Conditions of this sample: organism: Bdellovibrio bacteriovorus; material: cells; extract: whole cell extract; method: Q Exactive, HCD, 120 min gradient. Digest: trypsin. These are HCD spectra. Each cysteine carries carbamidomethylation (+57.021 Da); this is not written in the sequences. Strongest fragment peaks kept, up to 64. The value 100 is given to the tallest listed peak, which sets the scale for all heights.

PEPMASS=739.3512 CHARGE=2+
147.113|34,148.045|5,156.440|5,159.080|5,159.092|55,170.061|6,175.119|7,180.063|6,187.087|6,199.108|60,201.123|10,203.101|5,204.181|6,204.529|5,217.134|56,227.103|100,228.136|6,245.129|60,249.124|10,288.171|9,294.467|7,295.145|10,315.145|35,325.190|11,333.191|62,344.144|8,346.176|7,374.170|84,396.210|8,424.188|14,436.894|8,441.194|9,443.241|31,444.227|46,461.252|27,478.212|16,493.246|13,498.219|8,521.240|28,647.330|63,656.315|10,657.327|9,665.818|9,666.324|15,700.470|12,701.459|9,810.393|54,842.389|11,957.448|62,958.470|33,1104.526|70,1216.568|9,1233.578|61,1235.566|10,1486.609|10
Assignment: FPEFFYWQWK (99%)
Modified residues: none | Elemental formula: C79H92N14O15 | Theoretical neutral mass: 1476.6867 Da | Precursor error: +0.8 ppm | Explained intensity: 79% | Bonds covered: 9 of 9 | Source protein: Tetratricopeptide repeat protein (Bd0043, Q6MRN2) | Order not fixed by the main ion series: none
What each peak is: {"147.113": "y1", "159.092": "W immonium", "199.108": "internal PE-28", "217.134": "a2", "227.103": "internal PE", "245.129": "b2", "295.145": "internal FF", "315.145": "internal WQ", "333.191": "y2", "346.176": "a3", "374.170": "b3", "424.188": "internal EFF", "443.241": "y3-18", "444.227": "y3-17", "461.252": "y3", "493.246": "a4", "521.240": "b4", "647.330": "y4", "665.818": "y9^2", "810.393": "y5", "957.448": "y6", "1104.526": "y7", "1216.568": "y8-17", "1233.578": "y8"}